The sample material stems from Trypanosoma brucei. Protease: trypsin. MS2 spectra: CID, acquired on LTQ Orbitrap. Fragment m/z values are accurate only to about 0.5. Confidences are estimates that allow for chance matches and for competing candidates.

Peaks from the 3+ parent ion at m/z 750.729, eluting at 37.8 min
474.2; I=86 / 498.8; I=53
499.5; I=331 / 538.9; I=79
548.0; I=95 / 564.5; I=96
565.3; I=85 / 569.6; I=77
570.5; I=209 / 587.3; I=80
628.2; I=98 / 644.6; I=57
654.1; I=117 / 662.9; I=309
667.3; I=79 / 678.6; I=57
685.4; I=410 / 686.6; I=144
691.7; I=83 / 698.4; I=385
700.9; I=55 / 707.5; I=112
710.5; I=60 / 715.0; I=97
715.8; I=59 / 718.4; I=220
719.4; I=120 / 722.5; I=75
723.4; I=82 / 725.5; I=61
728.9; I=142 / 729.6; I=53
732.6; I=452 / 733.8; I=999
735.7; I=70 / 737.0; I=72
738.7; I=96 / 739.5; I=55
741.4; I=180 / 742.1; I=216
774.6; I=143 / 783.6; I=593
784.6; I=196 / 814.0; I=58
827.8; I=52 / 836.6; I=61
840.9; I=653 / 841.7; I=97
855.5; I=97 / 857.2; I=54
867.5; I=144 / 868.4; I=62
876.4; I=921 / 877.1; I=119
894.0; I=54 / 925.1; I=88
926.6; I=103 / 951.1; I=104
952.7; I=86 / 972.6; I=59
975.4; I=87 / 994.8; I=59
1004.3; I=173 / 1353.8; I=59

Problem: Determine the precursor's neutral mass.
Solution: With 1.00728 as the proton mass, (m/z − 1.00728) × 3 = 2249.165 Da.

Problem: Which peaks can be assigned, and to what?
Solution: 499.5 y(5)+, 538.9 b(12)-H2O++, 548.0 b(12)++, 570.5 y(6)+, 654.1 b(14)-H2O++, 662.9 b(14)++, 685.4 y(7)+ or b(7)+, 698.4 b(15)++, 733.8 b(16)++, 774.6 b(17)-H2O++ or y(17)-H2O++, 783.6 y(17)++ or b(17)++, 840.9 b(18)++, 855.5 y(9)+, 876.4 b(19)++, 925.1 b(20)++, 926.6 y(10)+, 975.4 b(21)++, 1004.3 b(22)++

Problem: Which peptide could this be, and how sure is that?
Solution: GRVSPSTAAPAVTEAAVDAPTGPK
Confidence: 0.99

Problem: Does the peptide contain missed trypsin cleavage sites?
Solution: 1 in total, after R2.

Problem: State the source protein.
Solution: RNA-binding protein (Tb06.26G9.840, Q587B0), residues 184 to 207.

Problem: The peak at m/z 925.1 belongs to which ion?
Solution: The peak at m/z 925.1 comes from b(20)++, that is, the first 20 residues (GRVSPSTAAPAVTEAAVDAP), charge 2+.

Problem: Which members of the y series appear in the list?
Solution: y5, y6, y9 and y10.